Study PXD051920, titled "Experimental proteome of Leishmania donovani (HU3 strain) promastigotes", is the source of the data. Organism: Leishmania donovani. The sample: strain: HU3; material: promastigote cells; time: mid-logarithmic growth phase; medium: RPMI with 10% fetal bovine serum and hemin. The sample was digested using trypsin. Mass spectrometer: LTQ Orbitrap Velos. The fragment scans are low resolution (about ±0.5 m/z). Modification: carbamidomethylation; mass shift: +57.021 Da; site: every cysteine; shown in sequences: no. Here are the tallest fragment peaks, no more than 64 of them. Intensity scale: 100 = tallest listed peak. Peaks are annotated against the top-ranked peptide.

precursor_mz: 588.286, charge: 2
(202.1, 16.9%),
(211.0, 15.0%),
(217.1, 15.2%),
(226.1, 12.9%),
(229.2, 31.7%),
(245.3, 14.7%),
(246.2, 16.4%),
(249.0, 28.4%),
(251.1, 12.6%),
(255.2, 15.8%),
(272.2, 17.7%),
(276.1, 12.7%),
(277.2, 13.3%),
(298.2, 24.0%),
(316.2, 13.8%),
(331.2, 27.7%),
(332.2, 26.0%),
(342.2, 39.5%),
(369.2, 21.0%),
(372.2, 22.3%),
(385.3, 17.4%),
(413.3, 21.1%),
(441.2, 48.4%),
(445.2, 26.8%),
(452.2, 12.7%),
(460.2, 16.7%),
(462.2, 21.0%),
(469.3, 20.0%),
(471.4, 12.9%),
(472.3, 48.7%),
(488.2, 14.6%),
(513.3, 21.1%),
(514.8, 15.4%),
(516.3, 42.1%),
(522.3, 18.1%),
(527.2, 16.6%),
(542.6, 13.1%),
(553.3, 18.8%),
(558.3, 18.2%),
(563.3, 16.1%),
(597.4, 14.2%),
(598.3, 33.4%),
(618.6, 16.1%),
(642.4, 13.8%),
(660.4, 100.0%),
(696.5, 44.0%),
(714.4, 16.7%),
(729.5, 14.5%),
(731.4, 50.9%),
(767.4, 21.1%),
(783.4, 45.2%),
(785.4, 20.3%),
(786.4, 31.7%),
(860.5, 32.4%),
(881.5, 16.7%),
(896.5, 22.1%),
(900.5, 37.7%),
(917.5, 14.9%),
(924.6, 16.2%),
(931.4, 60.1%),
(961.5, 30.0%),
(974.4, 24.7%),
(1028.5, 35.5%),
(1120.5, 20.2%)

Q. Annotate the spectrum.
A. 276.1: y2 +KE, 462.2: y4 +AD, 563.3: y5 +T, 660.4: y6 +P, 731.4: y7 +A, 860.5: y8 +E, 931.4: y9 +A, 1028.5: y10 +P, 245.3: b2 +FP, 316.2: b3 +A, 445.2: b4 +E, 516.3: b5 +A, 714.4: b7 +PT, 785.4: b8 +A, 900.5: b9 +D, 642.4: y6-H2O, 298.2: b3-H2O, 767.4: b8-H2O, 217.1: a2, 514.8: y10(2+) or b10(2+)

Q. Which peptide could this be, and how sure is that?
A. FPAEAPTADKE
ID confidence: 99%

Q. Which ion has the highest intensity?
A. m/z 660.4, ion y6, the last 6 residues (PTADKE), charge 1+.

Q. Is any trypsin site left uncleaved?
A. Total missed: 1 (after K10).